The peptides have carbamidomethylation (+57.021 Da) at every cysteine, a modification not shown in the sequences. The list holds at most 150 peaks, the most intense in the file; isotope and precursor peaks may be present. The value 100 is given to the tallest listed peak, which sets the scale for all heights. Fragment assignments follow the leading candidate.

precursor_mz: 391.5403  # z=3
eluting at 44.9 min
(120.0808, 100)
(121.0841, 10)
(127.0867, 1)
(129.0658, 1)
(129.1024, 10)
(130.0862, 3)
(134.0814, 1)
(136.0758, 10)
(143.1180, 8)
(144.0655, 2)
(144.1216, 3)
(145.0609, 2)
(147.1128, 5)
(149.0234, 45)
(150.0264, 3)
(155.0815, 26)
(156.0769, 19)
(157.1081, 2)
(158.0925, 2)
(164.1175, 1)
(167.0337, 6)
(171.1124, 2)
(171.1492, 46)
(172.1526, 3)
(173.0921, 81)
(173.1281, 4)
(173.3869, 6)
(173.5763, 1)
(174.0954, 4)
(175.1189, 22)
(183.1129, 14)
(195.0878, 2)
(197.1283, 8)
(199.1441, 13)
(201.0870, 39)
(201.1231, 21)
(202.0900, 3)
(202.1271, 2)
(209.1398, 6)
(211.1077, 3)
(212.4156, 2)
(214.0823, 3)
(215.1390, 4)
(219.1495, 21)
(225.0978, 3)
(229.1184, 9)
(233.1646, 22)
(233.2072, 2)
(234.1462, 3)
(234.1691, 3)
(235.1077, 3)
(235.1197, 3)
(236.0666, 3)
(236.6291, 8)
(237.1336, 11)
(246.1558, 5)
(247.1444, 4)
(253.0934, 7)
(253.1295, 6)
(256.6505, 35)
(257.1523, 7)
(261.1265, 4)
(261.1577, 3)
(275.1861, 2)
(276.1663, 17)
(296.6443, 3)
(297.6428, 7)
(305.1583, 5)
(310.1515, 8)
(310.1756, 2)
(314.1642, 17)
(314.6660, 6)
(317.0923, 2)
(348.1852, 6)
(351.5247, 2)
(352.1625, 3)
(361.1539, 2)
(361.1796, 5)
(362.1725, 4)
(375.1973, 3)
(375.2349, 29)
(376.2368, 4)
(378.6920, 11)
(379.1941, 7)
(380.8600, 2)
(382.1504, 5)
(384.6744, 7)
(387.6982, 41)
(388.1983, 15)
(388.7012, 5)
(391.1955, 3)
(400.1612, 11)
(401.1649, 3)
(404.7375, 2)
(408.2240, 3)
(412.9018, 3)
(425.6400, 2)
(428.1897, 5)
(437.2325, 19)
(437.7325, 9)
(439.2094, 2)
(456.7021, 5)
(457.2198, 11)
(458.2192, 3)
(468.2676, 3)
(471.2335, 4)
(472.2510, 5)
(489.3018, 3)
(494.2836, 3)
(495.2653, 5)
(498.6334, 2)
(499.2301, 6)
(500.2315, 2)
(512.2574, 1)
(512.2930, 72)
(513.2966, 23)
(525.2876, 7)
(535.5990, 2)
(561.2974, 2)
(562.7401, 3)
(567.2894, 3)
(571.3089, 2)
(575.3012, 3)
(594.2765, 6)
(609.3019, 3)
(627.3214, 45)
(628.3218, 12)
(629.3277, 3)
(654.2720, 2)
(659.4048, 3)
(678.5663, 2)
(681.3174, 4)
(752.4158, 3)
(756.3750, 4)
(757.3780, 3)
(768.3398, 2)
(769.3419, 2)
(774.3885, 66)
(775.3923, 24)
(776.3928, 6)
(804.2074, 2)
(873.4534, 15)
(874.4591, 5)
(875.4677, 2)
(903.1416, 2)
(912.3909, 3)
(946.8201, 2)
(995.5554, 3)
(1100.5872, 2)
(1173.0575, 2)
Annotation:
m/z 120.08: imm. F
m/z 173.09: a2
m/z 512.29: y4
m/z 774.39: y6
m/z 171.15: internal-VV-CO
m/z 627.32: y5
m/z 387.70: y6++
m/z 201.09: b2
m/z 256.65: y4++
m/z 375.23: y3
m/z 775.39: y6 13C
m/z 513.30: y4 13C
m/z 175.12: y1
m/z 201.12: internal-VT
m/z 219.15: internal-VF-CO
m/z 437.23: y7++
m/z 314.16: y5++
m/z 276.17: y2
m/z 873.45: y7
m/z 388.20: y6++ 13C
m/z 183.11: internal-VT-H2O
m/z 199.14: internal-VV
m/z 628.32: y5 13C
m/z 378.69: y6-H2O++
m/z 237.13: internal-HV
m/z 400.16: internal-FDH
m/z 121.08: imm. F 13C
m/z 229.12: internal-EV
m/z 437.73: y7++ 13C
m/z 253.09: internal-DH
m/z 379.19: y6-H2O++ 13C
m/z 257.15: y4++ 13C
m/z 209.14: internal-HV-CO
m/z 314.67: y5++ 13C
m/z 499.23: internal-VFDH
m/z 776.39: y6 13C2
m/z 305.16: y5-H2O++
m/z 874.46: y7 13C
m/z 388.70: y6++ 13C2
m/z 495.27: y4-NH3
m/z 247.14: internal-VF
m/z 173.13: internal-VT-CO
m/z 376.24: y3 13C
m/z 756.38: y6-H2O
m/z 362.17: internal-VFD
m/z 225.10: internal-DH-CO
m/z 211.11: internal-EV-H2O
m/z 202.09: b2 13C
m/z 629.33: y5 13C2
m/z 172.15: internal-VV-CO 13C
m/z 757.38: y6-H2O 13C
m/z 494.28: y4-H2O
m/z 401.16: internal-FDH 13C
m/z 352.16: internal-DHV
m/z 158.09: y1-NH3
m/z 202.13: internal-VT 13C
m/z 500.23: internal-VFDH 13C
m/z 875.47: y7 13C2
m/z 157.11: y1-H2O
Best hit: AEVVFDHVTR
Estimated confidence: near certain, 99%
PTMs: none
Chemical formula: C52H81N15O16
Precursor error: +0.4 ppm
Share of listed intensity explained: 69%
Neutral mass: 1171.599 Da
Stretches of unproven order: A1-E2

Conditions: Recorded for this sample: organism: human gut microbiota; material: fecal microbes (stool). The protease used was trypsin. Mass spectrometer Orbitrap Fusion, fragmentation HCD.